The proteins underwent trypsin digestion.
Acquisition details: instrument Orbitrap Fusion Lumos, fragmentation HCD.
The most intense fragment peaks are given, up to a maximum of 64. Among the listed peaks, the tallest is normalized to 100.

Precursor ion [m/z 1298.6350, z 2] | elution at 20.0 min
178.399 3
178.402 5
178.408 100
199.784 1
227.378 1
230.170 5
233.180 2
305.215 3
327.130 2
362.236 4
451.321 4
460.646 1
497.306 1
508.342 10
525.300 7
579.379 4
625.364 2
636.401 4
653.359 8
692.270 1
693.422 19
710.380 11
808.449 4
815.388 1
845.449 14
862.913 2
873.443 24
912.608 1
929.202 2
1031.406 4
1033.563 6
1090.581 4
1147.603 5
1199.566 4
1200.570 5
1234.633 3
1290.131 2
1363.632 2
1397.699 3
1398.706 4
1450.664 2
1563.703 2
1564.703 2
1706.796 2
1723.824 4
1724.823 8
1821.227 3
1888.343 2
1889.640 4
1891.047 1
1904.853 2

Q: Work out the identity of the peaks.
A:
305.22: whole tag
327.13: internal-PGGD
362.24: b1
451.32: y1
497.31: a2
508.34: y2
525.30: b2
579.38: y3
625.36: a3
636.40: y4
653.36: b3
693.42: y5
710.38: b4
808.45: y6
845.45: a5
873.44: b5
1033.56: y8
1090.58: y9
1147.60: y10
1199.57: b9
1200.57: b9 iso1
1234.63: y11
1290.13: p-NH3++
1397.70: y12
1398.71: y12 iso1
1563.70: b13
1564.70: b13 iso1
1706.80: y16-NH3
1723.82: y16
1724.82: y16 iso1

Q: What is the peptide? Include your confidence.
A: (tmtpro)-GYQGYPGGDYSGGPQDGGAGK(tmtpro) (prob. 99%)

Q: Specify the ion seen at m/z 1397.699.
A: For m/z 1397.699, the assignment is y12: the last 12 residues (YSGGPQDGGAGK), charge 1+.